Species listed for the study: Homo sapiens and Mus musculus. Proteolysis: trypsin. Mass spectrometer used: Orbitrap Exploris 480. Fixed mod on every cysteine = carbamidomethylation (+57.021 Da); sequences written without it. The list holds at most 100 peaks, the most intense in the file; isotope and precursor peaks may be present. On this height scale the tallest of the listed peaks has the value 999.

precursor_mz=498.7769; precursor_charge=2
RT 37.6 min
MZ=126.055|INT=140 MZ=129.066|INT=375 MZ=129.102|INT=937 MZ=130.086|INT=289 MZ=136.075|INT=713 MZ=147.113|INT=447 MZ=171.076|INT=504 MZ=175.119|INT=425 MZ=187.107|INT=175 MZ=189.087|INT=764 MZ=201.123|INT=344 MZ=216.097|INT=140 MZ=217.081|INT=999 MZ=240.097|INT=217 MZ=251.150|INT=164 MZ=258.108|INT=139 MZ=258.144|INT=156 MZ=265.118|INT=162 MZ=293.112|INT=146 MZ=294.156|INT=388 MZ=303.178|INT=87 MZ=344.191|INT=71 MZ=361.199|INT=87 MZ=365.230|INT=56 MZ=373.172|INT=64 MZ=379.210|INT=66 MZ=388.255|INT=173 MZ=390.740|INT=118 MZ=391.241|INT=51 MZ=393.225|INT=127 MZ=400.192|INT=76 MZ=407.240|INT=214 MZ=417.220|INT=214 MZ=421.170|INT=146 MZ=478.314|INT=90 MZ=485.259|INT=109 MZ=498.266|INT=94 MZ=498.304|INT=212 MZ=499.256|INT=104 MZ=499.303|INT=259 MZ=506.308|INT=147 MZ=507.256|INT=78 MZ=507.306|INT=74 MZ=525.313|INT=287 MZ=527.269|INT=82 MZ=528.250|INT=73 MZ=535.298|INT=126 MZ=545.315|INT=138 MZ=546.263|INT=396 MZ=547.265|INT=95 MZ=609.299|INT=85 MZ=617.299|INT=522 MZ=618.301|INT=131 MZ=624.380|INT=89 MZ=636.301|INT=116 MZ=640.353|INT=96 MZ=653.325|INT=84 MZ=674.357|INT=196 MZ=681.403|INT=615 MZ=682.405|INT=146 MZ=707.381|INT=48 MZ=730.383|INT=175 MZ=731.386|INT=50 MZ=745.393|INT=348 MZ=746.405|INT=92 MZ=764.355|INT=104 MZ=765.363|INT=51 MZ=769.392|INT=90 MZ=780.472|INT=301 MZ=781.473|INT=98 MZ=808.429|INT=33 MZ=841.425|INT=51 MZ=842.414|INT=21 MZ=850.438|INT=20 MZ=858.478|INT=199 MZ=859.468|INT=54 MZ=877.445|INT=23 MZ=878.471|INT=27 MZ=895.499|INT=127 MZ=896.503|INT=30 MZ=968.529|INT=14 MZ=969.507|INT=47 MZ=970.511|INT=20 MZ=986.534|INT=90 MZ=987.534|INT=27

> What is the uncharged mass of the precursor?
995.539 Da, found by subtracting 1.00728 from the m/z and multiplying the difference by 2.

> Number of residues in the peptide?
9 residues long.

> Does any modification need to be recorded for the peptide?
None.

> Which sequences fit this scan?
* TDVGVHLQK 99%

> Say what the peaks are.
y1 at 147.113; y3 at 388.255; y4 at 525.313; y5 at 624.380; y6 at 681.403; y7 at 780.472; y7^2 at 390.740; y8 at 895.499; b2 at 217.081; b4 at 373.172; b6 at 609.299; b8 at 850.438; y1-H2O at 129.102; y1-NH3 at 130.086; y2-NH3 at 258.144; y4-H2O at 507.306; y8-NH3 at 878.471; a2 at 189.087; internal GVH at 294.156; internal HLQ at 379.210; internal VGVH at 393.225; internal GVHL at 407.240; y7^2 13C at 391.241; y6 13C at 682.405; y7 13C at 781.473; y8 13C at 896.503